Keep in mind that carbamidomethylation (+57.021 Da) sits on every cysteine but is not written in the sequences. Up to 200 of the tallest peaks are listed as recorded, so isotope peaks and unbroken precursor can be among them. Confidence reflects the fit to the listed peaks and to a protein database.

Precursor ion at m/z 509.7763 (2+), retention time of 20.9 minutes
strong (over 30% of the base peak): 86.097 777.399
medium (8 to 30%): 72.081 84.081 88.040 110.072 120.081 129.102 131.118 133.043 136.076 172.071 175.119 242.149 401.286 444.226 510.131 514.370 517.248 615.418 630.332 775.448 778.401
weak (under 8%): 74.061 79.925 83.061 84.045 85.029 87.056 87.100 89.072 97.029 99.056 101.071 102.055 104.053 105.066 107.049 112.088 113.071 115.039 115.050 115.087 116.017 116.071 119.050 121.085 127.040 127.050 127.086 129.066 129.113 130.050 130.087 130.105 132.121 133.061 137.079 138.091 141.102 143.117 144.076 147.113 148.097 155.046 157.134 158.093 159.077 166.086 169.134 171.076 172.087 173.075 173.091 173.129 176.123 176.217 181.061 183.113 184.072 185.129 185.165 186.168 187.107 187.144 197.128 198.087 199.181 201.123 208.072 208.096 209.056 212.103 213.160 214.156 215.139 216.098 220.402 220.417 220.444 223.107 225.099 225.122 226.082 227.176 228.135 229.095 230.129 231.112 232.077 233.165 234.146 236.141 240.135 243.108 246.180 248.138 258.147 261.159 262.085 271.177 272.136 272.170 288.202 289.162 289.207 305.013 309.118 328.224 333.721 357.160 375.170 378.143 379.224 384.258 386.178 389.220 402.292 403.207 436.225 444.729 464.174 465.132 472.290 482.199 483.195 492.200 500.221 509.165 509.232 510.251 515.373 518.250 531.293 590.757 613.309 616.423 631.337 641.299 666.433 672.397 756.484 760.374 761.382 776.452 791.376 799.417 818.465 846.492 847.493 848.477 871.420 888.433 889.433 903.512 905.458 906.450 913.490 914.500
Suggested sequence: IQFLNNNR - secure
Mass error: +2.4 ppm
Explained intensity: 40%
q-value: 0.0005
Order taken from the database: none
Labelled peaks: Q-NH3 immonium (84.045), L/I immonium (86.097), N immonium (87.056), L/I immonium 13C (87.100), Q immonium (101.071), R-NH3 immonium (112.088), F immonium (120.081), F immonium 13C (121.085), R immonium (129.113), y1-NH3 (158.093), y1 (175.119), y1 13C (176.123), a2 (214.156), b2-NH3 (225.122), b2 (242.149), y2-NH3 (272.136), y2 (289.162), y3-NH3 (386.178), b3 (389.220), y3 (403.207), y4-NH3 (500.221), y4 (517.248), y4 13C (518.250), y5-NH3 (613.309), y5 (630.332), y5 13C (631.337), y6-NH3 (760.374), y6-NH3 13C (761.382), y6 (777.399), y6 13C (778.401), y7-NH3 (888.433), y7-NH3 13C (889.433), y7 (905.458)

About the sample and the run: The sample is from Plasmodium falciparum 3D7. Conditions of this sample: genotype: episomal PfRbx1-myc expression; treatment: Myc-Trap immunoprecipitation; extract: anti-Myc immunoprecipitate eluate. The proteins underwent trypsin digestion. Precursors were fragmented using HCD; instrument: Q Exactive HF.